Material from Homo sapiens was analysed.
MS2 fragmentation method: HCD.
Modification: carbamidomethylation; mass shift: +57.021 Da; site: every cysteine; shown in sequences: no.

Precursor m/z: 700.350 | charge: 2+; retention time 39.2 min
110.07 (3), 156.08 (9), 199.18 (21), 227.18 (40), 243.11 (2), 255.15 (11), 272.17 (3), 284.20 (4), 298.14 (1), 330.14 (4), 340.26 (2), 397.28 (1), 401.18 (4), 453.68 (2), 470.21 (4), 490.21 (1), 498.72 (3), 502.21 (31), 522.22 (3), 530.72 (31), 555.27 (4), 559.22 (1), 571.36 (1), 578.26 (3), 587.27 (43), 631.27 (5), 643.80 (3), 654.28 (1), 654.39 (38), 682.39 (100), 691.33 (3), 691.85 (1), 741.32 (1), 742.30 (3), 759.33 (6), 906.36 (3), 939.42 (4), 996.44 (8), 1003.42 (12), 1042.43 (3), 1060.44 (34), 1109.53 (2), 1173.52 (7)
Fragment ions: 156.08 = y1 +H, 243.11 = y2 +S, 330.14 = y3 +S, 401.18 = y4 +A, 631.27 = y6 +ET, 759.33 = y7 +Q, 906.36 = y8 +M[+15.9949], 453.68 = y8++, 1003.42 = y9 +P, 502.21 = y9++, 1060.44 = y10 +G, 530.72 = y10++, 1173.52 = y11 +I, 587.27 = y11++, 643.80 = y12++ +L, 227.18 = b2 +LL, 340.26 = b3 +I, 397.28 = b4 +G, 741.32 = y7-H2O, 742.30 = y7-NH3, 939.42 = y9-CH4SO, 470.21 = y9-CH4SO++, 996.44 = y10-CH4SO, 1042.43 = y10-H2O, 498.72 = y10-CH4SO++, 522.22 = y10-NH3++, 1109.53 = y11-CH4SO, 555.27 = y11-CH4SO++, 578.26 = y11-H2O++, 199.18 = a2, 691.33 = p-H2O++, 284.20 = internal-LIG, 110.07 = Imm-H
First choice: LLIGPM[+15.9949]QETASSH
Conf.: high
Lower-ranked matches: none close
Mods: oxidation on M6
Calculated monoisotopic mass: 1398.6813 Da
Protein: Enhancer of filamentation 1 (NEDD9, Q14511)
Protein positions: 62-74
Organism: Homo sapiens